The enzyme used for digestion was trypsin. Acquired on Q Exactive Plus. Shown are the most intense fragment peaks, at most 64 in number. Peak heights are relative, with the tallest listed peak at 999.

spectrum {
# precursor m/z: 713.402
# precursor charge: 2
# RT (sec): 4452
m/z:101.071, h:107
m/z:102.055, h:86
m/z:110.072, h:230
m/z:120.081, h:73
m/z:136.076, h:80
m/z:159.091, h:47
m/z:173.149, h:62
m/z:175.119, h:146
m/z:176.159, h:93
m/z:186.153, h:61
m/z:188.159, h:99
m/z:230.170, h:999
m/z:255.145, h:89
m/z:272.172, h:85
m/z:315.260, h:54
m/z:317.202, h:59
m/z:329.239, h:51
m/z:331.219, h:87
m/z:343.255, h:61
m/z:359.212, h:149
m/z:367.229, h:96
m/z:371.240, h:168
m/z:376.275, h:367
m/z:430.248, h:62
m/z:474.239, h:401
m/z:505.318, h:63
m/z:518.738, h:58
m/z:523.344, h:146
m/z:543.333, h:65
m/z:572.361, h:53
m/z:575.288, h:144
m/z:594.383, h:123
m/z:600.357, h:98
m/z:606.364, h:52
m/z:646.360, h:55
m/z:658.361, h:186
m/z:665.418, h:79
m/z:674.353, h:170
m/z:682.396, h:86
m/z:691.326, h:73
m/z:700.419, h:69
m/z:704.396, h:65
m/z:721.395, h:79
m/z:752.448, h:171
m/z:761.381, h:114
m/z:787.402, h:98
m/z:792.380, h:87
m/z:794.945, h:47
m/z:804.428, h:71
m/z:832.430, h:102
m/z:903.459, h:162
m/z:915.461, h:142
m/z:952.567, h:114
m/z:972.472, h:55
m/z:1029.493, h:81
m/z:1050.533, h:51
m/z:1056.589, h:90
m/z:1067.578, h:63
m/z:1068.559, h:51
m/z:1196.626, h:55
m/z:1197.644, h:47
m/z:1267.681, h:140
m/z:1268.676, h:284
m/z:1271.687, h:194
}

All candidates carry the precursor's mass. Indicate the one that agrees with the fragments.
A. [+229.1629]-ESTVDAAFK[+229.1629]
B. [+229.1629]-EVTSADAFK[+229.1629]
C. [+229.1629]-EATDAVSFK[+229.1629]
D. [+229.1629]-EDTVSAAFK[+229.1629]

D = [+229.1629]-EDTVSAAFK[+229.1629]. A count of matched b and y ions gives 11 for A, 9 for B, 7 for C and 15 for D.

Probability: 99%
Explained peaks:
* 102.055 = imm(E)
* 120.081 = imm(F)
* 230.170 = intact tag
* 331.219 = a1
* 359.212 = b1
* 376.275 = y1
* 474.239 = b2
* 523.344 = y2
* 575.288 = b3
* 594.383 = y3
* 646.360 = a4
* 665.418 = y4
* 674.353 = b4
* 704.396 = precursor-H2O^2
* 752.448 = y5
* 761.381 = b5
* 804.428 = a6
* 832.430 = b6
* 903.459 = b7
* 952.567 = y7
* 1050.533 = b8
* 1067.578 = y8